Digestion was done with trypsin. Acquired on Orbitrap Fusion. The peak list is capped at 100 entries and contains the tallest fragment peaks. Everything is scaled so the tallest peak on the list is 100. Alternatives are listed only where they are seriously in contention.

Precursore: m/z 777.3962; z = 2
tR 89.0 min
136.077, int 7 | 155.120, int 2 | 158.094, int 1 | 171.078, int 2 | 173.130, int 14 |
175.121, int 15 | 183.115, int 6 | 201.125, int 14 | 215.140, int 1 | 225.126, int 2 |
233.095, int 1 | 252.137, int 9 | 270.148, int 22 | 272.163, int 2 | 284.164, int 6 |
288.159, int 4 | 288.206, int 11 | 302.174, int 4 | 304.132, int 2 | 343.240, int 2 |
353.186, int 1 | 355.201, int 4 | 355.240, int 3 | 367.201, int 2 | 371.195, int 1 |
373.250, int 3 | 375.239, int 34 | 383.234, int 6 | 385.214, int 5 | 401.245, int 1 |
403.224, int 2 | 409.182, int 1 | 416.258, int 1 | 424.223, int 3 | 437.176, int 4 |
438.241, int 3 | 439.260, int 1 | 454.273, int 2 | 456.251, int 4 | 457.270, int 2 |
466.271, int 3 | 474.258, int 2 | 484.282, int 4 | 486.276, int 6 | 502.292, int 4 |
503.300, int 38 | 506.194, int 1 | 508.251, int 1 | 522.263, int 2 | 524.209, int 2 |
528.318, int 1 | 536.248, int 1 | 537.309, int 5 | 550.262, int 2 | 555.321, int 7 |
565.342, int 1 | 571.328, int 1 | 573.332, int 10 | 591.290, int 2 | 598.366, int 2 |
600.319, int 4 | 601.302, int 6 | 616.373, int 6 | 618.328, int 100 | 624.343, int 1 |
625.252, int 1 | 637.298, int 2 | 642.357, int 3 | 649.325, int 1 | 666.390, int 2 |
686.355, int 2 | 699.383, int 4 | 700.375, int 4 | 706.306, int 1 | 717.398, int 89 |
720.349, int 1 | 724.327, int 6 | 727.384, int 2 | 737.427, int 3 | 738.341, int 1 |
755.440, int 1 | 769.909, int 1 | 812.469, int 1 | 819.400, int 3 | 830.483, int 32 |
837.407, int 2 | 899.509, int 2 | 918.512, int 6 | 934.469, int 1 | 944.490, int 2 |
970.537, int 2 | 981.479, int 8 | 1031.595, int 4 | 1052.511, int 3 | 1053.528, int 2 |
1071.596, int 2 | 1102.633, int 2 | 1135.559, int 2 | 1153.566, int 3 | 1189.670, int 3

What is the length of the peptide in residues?
Number of residues: 14.

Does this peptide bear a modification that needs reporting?
Yes, report trioxidation on C7.

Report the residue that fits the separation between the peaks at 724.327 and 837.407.
The difference is 113.080, which corresponds to leucine or isoleucine (L/I), residue mass 113.084.

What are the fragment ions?
y1 +R: 175.121
y2 +L: 288.206
y3 +S: 375.239
y4 +Q: 503.300
y5 +D: 618.328
y6 +V: 717.398
y7 +L: 830.483
y8 +C(+47.98): 981.479
y9 +A: 1052.511
y10 +T: 1153.566
b2 +VT: 201.125
b3 +S: 288.159
b4 +L: 401.245
b5 +T: 502.292
b6 +A: 573.332
b7 +C(+47.98): 724.327
b8 +L: 837.407
y1-NH3: 158.094
y4-NH3: 486.276
y5-H2O: 600.319
y5-NH3: 601.302
y6-H2O: 699.383
y6-NH3: 700.375
y7-H2O: 812.469
y10-H2O: 1135.559
b2-H2O: 183.115
b3-H2O: 270.148
b4-H2O: 383.234
b5-H2O: 484.282
b6-H2O: 555.321
b8-H2O: 819.400
a2: 173.130
a4: 373.250
internal LT: 215.140
internal TSL-H2O: 284.164
internal TSL: 302.174
internal TSLT: 403.224
internal LTAC(+47.98): 437.176
internal LVDQ: 456.251

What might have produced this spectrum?
VTSLTAC(+47.98)LVDQSLR, good, 90%

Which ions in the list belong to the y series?
y1, y2, y3, y4, y5, y6, y7, y8, y9 and y10.

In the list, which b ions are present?
b2, b3, b4, b5, b6, b7 and b8.